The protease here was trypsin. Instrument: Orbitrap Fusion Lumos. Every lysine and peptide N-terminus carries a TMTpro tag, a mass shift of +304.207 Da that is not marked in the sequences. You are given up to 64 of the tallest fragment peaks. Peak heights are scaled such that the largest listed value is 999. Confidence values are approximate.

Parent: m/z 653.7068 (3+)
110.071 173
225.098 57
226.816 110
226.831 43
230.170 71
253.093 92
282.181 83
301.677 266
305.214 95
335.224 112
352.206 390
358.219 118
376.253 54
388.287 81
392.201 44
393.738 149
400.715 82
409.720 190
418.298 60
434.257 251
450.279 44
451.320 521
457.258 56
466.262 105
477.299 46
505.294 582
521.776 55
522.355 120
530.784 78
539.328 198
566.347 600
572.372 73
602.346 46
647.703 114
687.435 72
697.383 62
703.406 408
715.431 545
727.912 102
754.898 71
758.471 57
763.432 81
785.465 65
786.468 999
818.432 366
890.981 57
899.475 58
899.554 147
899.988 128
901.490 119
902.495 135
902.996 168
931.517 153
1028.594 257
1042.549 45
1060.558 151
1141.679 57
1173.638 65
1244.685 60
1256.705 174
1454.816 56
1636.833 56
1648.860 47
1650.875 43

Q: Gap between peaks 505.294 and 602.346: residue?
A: The gap equals 97.052 and corresponds to proline (P), which has a residue mass of 97.053.

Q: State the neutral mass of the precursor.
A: Result 1958.099 Da; calc: (m/z − 1.00728) × 3.

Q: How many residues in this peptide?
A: Residues: 12.

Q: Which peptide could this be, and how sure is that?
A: EAPLAIELDHDK
Probability: 0.99

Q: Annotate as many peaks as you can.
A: 451.320 y1 +K | 566.347 y2 +D | 703.406 y3 +H | 352.206 y3^2 | 818.432 y4 +D | 409.720 y4^2 | 931.517 y5 +L | 466.262 y5^2 | 1060.558 y6 +E | 530.784 y6^2 | 1173.638 y7 +I | 1244.685 y8 +A | 1454.816 y10 +PL | 727.912 y10^2 | 763.432 y11^2 +A | 434.257 b1 +E | 505.294 b2 +A | 602.346 b3 +P | 715.431 b4 +L | 786.468 b5 +A | 899.554 b6 +I | 1028.594 b7 +E | 1141.679 b8 +L | 1256.705 b9 +D | 697.383 b10^2 +H | 754.898 b11^2 +D | 400.715 y4-H2O^2 | 457.258 y5-H2O^2 | 1042.549 y6-H2O | 521.776 y6-H2O^2 | 477.299 a2 | 687.435 a4 | 758.471 a5 | 647.703 parent-H2O^3 | 225.098 internal-DH-CO | 253.093 internal-DH | 282.181 internal-APL | 110.071 imm H | 305.214 whole tag

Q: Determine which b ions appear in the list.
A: b1, b2, b3, b4, b5, b6, b7, b8, b9, b10 and b11.

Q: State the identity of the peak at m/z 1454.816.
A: The ion observed at m/z 1454.816 is y10. It represents the last 10 residues (PLAIELDHDK), charge 1+.